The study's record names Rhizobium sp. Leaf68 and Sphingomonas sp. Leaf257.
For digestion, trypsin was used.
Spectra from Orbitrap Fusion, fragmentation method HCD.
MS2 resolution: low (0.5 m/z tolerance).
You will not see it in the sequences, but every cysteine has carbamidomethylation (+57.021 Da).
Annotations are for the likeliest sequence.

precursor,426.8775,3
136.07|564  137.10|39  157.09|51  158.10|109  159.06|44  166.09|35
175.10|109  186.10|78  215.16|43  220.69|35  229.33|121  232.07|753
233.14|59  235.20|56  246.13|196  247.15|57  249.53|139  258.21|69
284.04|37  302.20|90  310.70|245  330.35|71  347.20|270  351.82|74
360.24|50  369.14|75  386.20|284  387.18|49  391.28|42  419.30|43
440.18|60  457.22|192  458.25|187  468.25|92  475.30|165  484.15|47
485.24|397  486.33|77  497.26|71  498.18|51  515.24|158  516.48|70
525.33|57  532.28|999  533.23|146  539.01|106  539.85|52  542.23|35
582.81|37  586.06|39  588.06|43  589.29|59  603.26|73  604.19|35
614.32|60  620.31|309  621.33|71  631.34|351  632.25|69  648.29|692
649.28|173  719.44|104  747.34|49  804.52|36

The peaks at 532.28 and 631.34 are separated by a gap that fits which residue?
Here the gap is 99.06, a match for valine (V) with its residue mass of 99.07.

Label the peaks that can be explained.
175.10 y1 +R, 232.07 y2 +G, 347.20 y3 +D, 475.30 y4 +Q, 532.28 y5 +G, 631.34 y6 +V, 525.33 y9++ +RVY, 582.81 y10++ +D, 386.20 b3 +NDR, 485.24 b4 +V, 648.29 b5 +Y, 747.34 b6 +V, 804.52 b7 +G, 157.09 y1-H2O, 158.10 y1-NH3, 215.16 y2-NH3, 369.14 b3-NH3, 468.25 b4-NH3, 457.22 y4-H2O or a4, 515.24 y5-NH3 or b9-H2O++, 136.07 Y immonium, 387.18 b3 isotope, 486.33 b4 isotope, 533.23 y5 isotope, 632.25 y6 isotope, 649.28 b5 isotope

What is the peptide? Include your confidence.
- NDRVYVGQDGR	firm, 99%

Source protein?
17 kDa surface antigen (HLV41_03705, A0A7Y7QT08, Sphingomonas sanguinis), residues 68 to 78; the same sequence is also encoded elsewhere (other genes: 3).

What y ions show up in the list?
y1, y2, y3, y4, y5, y6, y9 and y10.